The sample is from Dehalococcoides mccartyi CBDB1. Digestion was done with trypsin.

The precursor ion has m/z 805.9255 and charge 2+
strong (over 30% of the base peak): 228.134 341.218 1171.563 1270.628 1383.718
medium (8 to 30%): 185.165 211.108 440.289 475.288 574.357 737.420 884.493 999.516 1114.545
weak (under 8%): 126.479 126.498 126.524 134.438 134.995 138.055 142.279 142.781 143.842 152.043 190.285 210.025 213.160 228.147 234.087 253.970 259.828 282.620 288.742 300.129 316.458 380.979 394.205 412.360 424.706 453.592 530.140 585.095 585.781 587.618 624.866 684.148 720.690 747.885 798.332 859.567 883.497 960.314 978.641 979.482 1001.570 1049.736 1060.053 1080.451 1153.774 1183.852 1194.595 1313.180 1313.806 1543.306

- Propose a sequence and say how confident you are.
  VQLVGDDFYVTNIK (almost certain, 99%)

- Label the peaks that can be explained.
  y4 = 475.288, y5 = 574.357, y6 = 737.420, y7 = 884.493, y8 = 999.516, y9 = 1114.545, y10 = 1171.563, y11 = 1270.628, y12 = 1383.718, b2 = 228.134, b3 = 341.218, b4 = 440.289, y13-NH3++ = 747.885, b2-NH3 = 211.108, int LV-CO = 185.165, int LV = 213.160

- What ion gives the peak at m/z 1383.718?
  The peak at m/z 1383.718 is y12: the last 12 residues (LVGDDFYVTNIK), charge 1+.

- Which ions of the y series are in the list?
  y4, y5, y6, y7, y8, y9, y10, y11 and y12.

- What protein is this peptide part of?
  Enolase (eno, Q3ZX11), residues 308 to 321.

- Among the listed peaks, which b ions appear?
  b2, b3 and b4.